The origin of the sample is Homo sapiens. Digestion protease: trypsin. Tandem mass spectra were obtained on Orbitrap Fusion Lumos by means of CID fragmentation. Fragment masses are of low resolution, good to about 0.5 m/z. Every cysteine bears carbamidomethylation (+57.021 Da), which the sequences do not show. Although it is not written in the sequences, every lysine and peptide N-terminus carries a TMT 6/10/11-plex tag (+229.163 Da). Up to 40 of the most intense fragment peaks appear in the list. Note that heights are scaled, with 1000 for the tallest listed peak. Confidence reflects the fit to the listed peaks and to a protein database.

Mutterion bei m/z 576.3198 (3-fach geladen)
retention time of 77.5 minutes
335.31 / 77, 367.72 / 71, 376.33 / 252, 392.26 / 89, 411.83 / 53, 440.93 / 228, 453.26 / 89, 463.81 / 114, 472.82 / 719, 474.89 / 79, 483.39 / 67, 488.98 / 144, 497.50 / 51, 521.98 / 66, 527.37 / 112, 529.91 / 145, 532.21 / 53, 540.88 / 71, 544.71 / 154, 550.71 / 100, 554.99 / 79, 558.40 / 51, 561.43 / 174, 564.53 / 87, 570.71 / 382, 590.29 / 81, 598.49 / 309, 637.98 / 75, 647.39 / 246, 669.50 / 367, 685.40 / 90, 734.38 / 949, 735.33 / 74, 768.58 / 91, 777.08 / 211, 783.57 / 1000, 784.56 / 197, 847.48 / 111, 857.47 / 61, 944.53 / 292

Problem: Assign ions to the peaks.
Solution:
m/z 453.26: y3
m/z 590.29: y4
m/z 647.39: y5
m/z 734.38: y6
m/z 367.72: y6(2+)
m/z 847.48: y7
m/z 944.53: y8
m/z 472.82: y8(2+)
m/z 529.91: y9(2+)
m/z 527.37: b3
m/z 598.49: b4
m/z 669.50: b5
m/z 335.31: b5(2+)
m/z 783.57: b6
m/z 440.93: b7(2+)
m/z 497.50: b8(2+)
m/z 540.88: b9(2+)
m/z 637.98: b11(2+)
m/z 777.08: b13(2+)
m/z 463.81: y8-18(2+)
m/z 570.71: precursor-18(3+)
m/z 735.33: y6+i
m/z 784.56: b6+i

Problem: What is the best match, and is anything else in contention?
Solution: ILAAANPISGHYDR
Certainty: 99%

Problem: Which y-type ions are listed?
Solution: y3, y4, y5, y6, y7, y8 and y9.